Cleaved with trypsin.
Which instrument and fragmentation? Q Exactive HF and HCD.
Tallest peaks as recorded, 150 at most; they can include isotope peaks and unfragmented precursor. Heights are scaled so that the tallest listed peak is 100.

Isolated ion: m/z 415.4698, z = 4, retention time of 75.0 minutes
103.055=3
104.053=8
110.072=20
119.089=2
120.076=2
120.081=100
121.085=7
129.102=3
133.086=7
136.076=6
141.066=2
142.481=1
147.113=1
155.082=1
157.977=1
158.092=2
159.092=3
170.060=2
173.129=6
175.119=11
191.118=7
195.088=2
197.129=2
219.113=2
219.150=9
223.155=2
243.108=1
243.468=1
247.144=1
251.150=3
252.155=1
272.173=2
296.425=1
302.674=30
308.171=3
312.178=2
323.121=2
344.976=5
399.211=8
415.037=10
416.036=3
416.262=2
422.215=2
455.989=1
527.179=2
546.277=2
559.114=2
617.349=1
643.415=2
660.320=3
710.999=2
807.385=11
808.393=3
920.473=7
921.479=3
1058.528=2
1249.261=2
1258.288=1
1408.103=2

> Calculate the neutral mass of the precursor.
Neutral mass = 4 × (m/z − 1.00728) = 1657.850 Da.

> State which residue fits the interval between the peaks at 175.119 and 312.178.
That is a gap of 137.059, so it matches histidine (H) (residue mass 137.059).

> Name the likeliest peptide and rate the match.
VFANGIHLFNFSHR
P(correct): 0.99

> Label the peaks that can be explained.
ion	m/z
immonium H	110.072
immonium F	120.081
immonium F 13C	121.085
y1-NH3	158.092
y1	175.119
internal FA-CO	191.118
internal FA	219.113
a2	219.150
internal IH-CO	223.155
internal ANG	243.108
b2	247.144
internal IH	251.150
internal GIH	308.171
y2	312.178
y3	399.211
internal NGIH	422.215
y4	546.277
y5	660.320
y6	807.385
y6 13C	808.393
y7	920.473
y7 13C	921.479

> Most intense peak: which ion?
m/z: 120.081 | Ion: immonium F | Description: the immonium ion of phenylalanine

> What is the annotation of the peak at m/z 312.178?
The peak at m/z 312.178 is assigned to y2, which represents the last 2 residues (HR), charge 1+.